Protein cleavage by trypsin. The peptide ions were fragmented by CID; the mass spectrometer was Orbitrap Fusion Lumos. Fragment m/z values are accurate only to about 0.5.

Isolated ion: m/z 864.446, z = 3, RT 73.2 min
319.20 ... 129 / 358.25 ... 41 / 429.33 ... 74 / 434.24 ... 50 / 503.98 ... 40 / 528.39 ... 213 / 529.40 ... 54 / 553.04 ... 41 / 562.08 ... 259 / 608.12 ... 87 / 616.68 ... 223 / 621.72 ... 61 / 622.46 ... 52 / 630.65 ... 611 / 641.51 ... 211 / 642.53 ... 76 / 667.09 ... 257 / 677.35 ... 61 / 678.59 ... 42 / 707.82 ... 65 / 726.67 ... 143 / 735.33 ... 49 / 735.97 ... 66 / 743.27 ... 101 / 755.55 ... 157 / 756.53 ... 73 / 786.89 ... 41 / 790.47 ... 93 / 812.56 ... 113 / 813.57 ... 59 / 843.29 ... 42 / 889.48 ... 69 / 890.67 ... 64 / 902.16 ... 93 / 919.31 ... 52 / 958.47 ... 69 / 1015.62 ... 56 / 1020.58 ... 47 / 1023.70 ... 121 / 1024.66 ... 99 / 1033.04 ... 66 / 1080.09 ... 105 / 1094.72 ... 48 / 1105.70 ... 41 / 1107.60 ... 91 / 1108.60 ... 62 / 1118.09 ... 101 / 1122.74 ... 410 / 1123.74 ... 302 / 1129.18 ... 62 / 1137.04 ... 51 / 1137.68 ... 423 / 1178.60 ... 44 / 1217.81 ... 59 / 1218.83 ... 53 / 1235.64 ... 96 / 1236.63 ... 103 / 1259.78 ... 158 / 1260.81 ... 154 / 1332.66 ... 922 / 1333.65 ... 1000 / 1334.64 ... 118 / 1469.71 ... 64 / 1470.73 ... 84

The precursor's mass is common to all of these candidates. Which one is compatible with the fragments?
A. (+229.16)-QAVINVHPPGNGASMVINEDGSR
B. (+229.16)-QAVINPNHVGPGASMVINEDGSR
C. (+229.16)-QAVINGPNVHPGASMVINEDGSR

The peptide is (+229.16)-QAVINGPNVHPGASMVINEDGSR (C).

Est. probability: 0.99
Ion assignments: y_3 (319.20); y_4 (434.24); y_6 (677.35); y_7 (790.47); y_8 (889.48); y_9 (1020.58); y_10 (1107.60); y_11 (1178.60); y_12 (1235.64); y_13 (1332.66); y_13++ (667.09); y_14 (1469.71); y_14++ (735.33); y_18++ (919.31); b_1 (358.25); b_2 (429.33); b_3 (528.39); b_4 (641.51); b_5 (755.55); b_6 (812.56); b_8 (1023.70); b_9 (1122.74); b_10 (1259.78); b_10++ (630.65); b_13++ (743.27); b_9-NH3 (1105.70); a_9 (1094.72); b_9++ or y_16+++ (562.08); b_3 isotope (529.40); b_4 isotope (642.53); b_5 isotope (756.53); b_6 isotope (813.57); b_8 isotope (1024.66); b_9 isotope (1123.74); b_10 isotope (1260.81)